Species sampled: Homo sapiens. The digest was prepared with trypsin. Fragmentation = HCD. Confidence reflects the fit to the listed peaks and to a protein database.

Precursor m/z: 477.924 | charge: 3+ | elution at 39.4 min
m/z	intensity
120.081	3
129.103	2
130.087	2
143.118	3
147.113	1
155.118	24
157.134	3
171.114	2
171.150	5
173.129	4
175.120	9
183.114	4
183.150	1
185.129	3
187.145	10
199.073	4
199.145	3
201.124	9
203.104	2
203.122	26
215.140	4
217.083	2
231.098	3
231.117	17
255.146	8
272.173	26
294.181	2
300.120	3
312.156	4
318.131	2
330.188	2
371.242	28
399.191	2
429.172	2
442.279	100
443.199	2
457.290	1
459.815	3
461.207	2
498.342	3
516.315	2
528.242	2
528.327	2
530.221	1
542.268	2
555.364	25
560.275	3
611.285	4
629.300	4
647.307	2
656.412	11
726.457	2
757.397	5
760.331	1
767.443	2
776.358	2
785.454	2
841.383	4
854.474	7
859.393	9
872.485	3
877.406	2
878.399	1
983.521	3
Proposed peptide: VMVTQ(+0.98)SETLAVPR
Match probability: 99%
Calculated mass: 1430.7439 Da
Bonds covered: 10 of 12
Protein: Armadillo repeat-containing X-linked protein 4 (ARMCX4, Q5H9R4)
Location: 205-217
Taxon: Homo sapiens
Observed mass: 1430.750 Da
Stretches of unproven order: V1-M2, T4-Q5
Labelled peaks:
442.279 y4
371.242 y3
272.173 y2
203.122 a2
555.364 y5
231.117 b2
656.412 y6
187.145 internal-TL-CO
859.393 b8-H2O
201.124 internal-VT
175.120 y1
255.146 y2-NH3
854.474 y8-H2O
629.300 b6-H2O
215.140 internal-TL
199.073 internal-Q(+0.98)S-H2O
173.129 internal-VT-CO
183.114 internal-VT-H2O
872.485 y8
560.275 b5
231.098 internal-TQ(+0.98)
157.134 internal-LA-CO
300.120 internal-TQ(+0.98)S-H2O
185.129 internal-LA
983.521 y9-H2O
143.118 internal-AV-CO
647.307 b6
203.104 internal-TQ(+0.98)-CO
785.454 y7
318.131 internal-TQ(+0.98)S
542.268 b5-H2O
330.188 b3
171.114 internal-AV
461.207 internal-MVTQ(+0.98)
776.358 b7
767.443 y7-H2O
217.083 internal-Q(+0.98)S
877.406 b8